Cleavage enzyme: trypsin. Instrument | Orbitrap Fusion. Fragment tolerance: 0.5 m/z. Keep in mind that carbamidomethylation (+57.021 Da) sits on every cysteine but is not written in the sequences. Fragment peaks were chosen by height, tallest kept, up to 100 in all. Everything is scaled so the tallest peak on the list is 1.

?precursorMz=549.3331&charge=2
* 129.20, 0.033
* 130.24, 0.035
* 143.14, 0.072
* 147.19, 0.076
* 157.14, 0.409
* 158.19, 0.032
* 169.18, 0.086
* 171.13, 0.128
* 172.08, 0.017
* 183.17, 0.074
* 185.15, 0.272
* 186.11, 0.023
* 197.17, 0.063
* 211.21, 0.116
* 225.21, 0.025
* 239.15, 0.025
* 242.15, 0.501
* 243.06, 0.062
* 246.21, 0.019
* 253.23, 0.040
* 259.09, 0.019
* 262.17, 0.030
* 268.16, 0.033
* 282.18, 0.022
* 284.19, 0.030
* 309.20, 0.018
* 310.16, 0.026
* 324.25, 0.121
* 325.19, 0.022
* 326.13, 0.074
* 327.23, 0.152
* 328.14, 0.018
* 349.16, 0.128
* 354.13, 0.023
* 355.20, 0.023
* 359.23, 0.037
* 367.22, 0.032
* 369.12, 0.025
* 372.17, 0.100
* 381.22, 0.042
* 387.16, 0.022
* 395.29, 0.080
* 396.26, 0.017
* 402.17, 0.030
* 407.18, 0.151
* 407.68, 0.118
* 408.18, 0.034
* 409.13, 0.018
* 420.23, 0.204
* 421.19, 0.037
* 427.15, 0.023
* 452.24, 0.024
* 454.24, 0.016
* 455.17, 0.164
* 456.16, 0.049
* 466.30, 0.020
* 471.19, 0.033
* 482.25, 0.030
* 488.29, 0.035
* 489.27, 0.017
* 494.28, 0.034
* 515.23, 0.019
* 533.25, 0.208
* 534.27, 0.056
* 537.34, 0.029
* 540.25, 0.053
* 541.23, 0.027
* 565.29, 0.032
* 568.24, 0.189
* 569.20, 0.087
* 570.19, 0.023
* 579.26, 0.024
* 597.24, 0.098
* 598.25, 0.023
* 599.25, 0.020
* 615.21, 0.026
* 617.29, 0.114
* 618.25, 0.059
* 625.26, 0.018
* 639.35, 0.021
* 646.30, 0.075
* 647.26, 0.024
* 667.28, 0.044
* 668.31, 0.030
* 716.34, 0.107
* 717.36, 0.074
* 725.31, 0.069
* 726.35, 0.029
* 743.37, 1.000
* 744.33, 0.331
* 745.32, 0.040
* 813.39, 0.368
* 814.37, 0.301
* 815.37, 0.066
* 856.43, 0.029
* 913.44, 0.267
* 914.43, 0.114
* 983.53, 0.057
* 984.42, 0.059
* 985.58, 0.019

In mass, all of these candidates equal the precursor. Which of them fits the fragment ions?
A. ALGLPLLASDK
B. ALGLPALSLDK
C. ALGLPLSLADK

A, peptide ALGLPLLASDK.

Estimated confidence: very high, 99%
Interpreted peaks: {"743.37": "y7", "242.15": "b3", "157.14": "a2", "744.33": "y7 isotope", "185.15": "b2", "913.44": "y9", "533.25": "y5", "420.23": "y4", "327.23": "a4", "349.16": "y3", "914.43": "y9 isotope", "372.17": "y7²⁺", "147.19": "y1", "646.30": "y6", "725.31": "y7-H2O", "534.27": "y5 isotope", "421.19": "y4 isotope", "565.29": "b6", "262.17": "y2", "402.17": "y4-H2O", "856.43": "y8", "537.34": "a6", "452.24": "b5", "647.26": "y6 isotope", "515.23": "y5-H2O"}